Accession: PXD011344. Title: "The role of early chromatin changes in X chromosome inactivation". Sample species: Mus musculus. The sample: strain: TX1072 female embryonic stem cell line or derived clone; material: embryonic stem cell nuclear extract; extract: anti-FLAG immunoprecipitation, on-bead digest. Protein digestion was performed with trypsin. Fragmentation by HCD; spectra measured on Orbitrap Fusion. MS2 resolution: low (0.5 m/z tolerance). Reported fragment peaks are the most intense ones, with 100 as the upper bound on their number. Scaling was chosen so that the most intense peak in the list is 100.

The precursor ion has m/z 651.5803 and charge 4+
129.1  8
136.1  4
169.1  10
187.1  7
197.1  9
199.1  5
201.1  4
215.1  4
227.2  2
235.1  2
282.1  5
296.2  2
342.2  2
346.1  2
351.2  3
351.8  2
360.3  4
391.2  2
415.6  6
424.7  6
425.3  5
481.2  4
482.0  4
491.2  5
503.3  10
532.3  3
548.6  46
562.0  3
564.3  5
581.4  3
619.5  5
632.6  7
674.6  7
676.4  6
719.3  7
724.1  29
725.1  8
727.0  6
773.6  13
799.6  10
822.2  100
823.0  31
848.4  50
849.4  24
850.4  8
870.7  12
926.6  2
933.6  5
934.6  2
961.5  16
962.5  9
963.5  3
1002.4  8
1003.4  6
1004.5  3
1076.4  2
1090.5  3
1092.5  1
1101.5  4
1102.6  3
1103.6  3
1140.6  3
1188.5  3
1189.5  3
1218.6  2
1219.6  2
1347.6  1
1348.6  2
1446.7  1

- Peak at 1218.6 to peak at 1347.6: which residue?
  A gap of 129.0 fits glutamate (E), residue mass 129.0.

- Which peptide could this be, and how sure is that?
  1. ARYPSGSEIPVVEDEEKVDERAK	confident, 99%

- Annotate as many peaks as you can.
  822.2 y(14)²⁺ | 848.4 b(8) | 548.6 y(14)³⁺ | 724.1 y(12)²⁺ | 849.4 b(8) isotope | 961.5 b(9) | 773.6 y(13)²⁺ | 503.3 y(4) | 962.5 b(9) isotope | 129.1 y(1)-H2O | 674.6 y(11)²⁺ | 719.3 b(7) | 424.7 b(8)²⁺ | 481.2 b(9)²⁺ | 136.1 imm(Y) | 201.1 y(2)-NH3 | 360.3 b(7)²⁺ | 1188.5 y(21)²⁺ | 1218.6 y(10) | 391.2 b(3) | 1219.6 y(10) isotope | 1347.6 y(11) | 1446.7 y(12)

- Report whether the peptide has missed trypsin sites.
  Missed cleavages: 3; C-terminal to R2, K17 and R21.

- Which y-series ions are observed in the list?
  y4, y10, y11, y12, y13, y14 and y21.

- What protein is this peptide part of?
  Isoform 2 of Supervillin (Svil, Q8K4L3-3), residues 256 to 278 (other genes whose proteins hold it: 1).

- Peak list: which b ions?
  b3, b7, b8 and b9.